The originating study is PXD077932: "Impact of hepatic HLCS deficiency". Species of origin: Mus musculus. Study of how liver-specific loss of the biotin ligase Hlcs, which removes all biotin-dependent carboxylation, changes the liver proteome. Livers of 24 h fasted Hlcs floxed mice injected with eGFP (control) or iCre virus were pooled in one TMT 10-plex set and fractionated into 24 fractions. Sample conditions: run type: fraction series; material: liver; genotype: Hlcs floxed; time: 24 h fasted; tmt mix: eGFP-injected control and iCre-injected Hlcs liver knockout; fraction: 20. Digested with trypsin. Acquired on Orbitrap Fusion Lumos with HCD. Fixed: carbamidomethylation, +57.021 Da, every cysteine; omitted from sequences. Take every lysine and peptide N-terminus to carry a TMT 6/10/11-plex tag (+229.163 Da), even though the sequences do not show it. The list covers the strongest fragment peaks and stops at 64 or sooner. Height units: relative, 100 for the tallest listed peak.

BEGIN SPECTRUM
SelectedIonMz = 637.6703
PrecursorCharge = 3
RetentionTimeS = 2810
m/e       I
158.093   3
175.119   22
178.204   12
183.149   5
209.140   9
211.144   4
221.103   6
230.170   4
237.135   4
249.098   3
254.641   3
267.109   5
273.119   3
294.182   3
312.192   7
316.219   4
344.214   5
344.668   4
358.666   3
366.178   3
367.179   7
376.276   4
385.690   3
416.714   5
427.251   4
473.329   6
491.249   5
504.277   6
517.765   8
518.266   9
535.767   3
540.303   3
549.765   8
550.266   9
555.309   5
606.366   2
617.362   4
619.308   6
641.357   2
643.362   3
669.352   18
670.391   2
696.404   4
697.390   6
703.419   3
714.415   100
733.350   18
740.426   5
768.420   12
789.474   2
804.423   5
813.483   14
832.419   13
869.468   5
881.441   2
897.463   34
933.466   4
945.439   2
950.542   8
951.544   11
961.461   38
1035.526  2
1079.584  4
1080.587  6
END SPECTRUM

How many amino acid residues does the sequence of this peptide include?
A total of 14 residues.

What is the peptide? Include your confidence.
NM(+15.99)QNVEHVPLTLDR, high

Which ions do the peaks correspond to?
[(158.093, "y1-NH3"), (175.119, "y1"), (183.149, "PL-CO internal"), (209.140, "HV-CO internal"), (211.144, "PL internal"), (230.170, "whole tag"), (237.135, "HV internal"), (249.098, "EH-H2O internal"), (267.109, "EH internal"), (273.119, "y2-NH3"), (294.182, "PLT-H2O internal"), (312.192, "PLT internal"), (316.219, "a1"), (344.214, "b1"), (366.178, "VEH internal"), (427.251, "b2-CH4SO"), (491.249, "b2"), (504.277, "y4"), (540.303, "PLTLD internal"), (549.765, "b7(2+)"), (550.266, "b7(2+) 13C"), (555.309, "b3-CH4SO"), (617.362, "y5"), (619.308, "b3"), (669.352, "b4-CH4SO"), (696.404, "y6-H2O"), (697.390, "y6-NH3"), (714.415, "y6"), (733.350, "b4"), (768.420, "b5-CH4SO"), (804.423, "a5"), (813.483, "y7"), (832.419, "b5"), (897.463, "b6-CH4SO"), (933.466, "a6"), (950.542, "y8"), (961.461, "b6"), (1079.584, "y9")]

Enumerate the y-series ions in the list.
y1, y4, y5, y6, y7, y8 and y9.

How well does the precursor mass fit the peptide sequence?
+0.4 ppm, based on a calculated m/z of 637.6700.

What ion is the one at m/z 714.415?
m/z 714.415: y6, the last 6 residues (PLTLDR), charge 1+.

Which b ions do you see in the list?
b1, b2, b3, b4, b5, b6 and b7.